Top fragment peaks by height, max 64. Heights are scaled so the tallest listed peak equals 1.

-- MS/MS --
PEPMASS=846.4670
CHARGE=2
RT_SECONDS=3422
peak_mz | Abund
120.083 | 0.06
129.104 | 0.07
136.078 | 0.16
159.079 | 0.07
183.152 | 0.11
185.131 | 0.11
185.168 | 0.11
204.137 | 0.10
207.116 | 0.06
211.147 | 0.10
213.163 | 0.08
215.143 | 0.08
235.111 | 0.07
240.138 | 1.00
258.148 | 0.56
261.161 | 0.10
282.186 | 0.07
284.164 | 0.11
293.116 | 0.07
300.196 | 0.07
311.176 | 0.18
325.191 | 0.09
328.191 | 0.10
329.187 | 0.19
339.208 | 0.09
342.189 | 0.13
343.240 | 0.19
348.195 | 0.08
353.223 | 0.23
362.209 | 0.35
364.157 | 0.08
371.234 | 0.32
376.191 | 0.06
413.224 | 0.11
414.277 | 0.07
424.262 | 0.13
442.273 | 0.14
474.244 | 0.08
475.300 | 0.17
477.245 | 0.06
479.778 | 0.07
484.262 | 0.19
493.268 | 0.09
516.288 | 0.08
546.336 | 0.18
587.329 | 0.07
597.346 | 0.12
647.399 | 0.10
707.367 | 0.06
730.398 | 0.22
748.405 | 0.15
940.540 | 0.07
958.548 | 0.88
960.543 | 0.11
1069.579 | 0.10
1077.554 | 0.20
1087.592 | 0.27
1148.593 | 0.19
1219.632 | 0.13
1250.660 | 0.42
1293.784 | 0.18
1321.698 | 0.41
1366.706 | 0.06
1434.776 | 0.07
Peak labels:
  261.161 y2
  342.189 b3
  136.078 imm Y
Top hit: MPIQSDVTVLYALNK
Posterior probability: 0.45
Precursor neutral mass: 1690.919 Da

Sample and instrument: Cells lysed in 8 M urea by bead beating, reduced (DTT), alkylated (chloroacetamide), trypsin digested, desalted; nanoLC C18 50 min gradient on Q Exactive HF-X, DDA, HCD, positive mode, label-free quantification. Sample details: material: bacterial cells; medium: meat simulation medium; time: exponential growth phase. Cleavage enzyme: trypsin. Fragment spectra were generated by HCD and measured on Q Exactive HF-X.